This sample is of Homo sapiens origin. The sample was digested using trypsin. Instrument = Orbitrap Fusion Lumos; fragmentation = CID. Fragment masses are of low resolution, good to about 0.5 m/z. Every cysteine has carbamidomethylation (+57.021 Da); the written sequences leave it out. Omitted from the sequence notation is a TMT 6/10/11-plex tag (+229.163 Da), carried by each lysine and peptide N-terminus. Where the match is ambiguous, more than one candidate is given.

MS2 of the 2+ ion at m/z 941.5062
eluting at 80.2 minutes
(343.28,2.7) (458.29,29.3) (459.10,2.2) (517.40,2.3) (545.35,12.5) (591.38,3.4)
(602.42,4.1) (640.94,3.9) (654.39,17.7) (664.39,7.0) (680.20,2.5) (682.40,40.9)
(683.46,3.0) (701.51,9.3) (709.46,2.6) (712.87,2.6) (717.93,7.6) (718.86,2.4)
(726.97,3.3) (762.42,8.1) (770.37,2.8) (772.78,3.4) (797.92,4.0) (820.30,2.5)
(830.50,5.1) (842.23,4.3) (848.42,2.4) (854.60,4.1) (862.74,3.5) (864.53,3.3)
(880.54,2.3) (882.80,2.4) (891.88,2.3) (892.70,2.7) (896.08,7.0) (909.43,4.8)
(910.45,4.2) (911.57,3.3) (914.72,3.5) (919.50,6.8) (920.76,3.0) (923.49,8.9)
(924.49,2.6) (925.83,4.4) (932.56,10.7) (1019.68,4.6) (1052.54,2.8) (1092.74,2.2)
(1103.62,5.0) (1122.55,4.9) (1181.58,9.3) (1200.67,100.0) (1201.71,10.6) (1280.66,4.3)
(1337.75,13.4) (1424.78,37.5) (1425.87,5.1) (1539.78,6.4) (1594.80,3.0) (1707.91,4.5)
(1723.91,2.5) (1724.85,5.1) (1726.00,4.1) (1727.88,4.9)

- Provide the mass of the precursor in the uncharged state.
  Subtract 1.00728 from the m/z and multiply the result by 2: 1880.998 Da.

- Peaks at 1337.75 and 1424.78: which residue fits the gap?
  Here the gap is 87.03, a match for serine (S) with its residue mass of 87.03.

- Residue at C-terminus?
  R, arginine.

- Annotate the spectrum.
  y_6 = 602.42, y_7 = 701.51, y_8 = 830.50, y_10 = 1103.62, y_11 = 1200.67, y_12 = 1337.75, y_13 = 1424.78, y_13 2+ = 712.87, y_14 = 1539.78, y_14 2+ = 770.37, b_1 = 343.28, b_2 = 458.29, b_3 = 545.35, b_4 = 682.40, b_7 = 1052.54, b_8 = 1181.58, b_9 = 1280.66, b_13 = 1594.80, b_14 = 1707.91, b_4-H2O = 664.39, a_3 = 517.40, a_4 = 654.39, b_12 2+ or b_5-NH3 = 762.42, precursor-H2O 2+ = 932.56, b_2 isotope = 459.10, y_11 isotope = 1201.71, y_13 isotope = 1425.87

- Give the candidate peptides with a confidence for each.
  LDSHPCLEVTAAALR
Conf.: 99%